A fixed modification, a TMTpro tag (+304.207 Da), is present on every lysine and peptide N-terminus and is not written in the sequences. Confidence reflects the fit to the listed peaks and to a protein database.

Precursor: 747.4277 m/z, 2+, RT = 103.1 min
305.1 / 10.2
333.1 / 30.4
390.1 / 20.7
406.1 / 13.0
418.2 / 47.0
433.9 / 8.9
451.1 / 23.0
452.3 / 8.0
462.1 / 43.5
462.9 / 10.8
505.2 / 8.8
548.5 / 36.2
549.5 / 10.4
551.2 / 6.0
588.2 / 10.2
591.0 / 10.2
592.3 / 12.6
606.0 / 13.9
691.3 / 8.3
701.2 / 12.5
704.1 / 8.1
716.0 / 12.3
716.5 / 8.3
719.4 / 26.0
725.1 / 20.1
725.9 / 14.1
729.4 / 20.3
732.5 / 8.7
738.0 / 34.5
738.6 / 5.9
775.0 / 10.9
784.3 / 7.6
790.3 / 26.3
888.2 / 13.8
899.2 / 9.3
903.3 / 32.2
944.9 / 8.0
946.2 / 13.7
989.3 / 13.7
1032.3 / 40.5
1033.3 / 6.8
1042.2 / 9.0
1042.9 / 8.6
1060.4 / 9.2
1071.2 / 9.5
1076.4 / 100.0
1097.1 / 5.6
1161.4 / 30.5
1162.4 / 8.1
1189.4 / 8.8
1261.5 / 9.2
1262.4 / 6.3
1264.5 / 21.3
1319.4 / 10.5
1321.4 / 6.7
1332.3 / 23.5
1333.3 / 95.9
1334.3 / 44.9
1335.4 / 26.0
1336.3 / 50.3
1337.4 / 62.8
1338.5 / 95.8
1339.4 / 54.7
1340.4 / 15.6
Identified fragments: 333.1 -> y3, 390.1 -> a1, 418.2 -> b1, 462.1 -> y4, 462.9 -> y4 isotope, 505.2 -> b2, 588.2 -> b3-H2O, 591.0 -> y5, 606.0 -> b3, 691.3 -> a4, 701.2 -> b4-H2O, 704.1 -> y6, 719.4 -> b4, 738.0 -> precursor-H2O²⁺, 775.0 -> y7, 790.3 -> b5, 888.2 -> y8, 903.3 -> b6, 989.3 -> y9, 1032.3 -> b7, 1033.3 -> b7 isotope, 1076.4 -> y10, 1161.4 -> b8, 1162.4 -> b8 isotope
Likeliest peptide: ISTIAIEEGTR
Match confidence: high
Close rivals: -
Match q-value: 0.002
Observed mass: 1492.841 Da
Termini: one end was not made by the enzyme
Residues the ladder does not order: G9-R11

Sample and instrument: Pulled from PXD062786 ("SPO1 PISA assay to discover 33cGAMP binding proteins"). Species sampled: Bacillus phage SPO1. Recorded for this sample: material: phage-infected cell lysate; extract: soluble protein after heat treatment (PISA); multiplexed conditions: buffer control, 3′3′-cGAMP 200 µM, 3′3′-cGG 200 µM; heat gradient 48–58 °C. The proteins were cleaved with trypsin. Instrument and fragmentation method: Orbitrap Eclipse, CID. Low-resolution MS/MS; allow 0.5 m/z on fragment masses.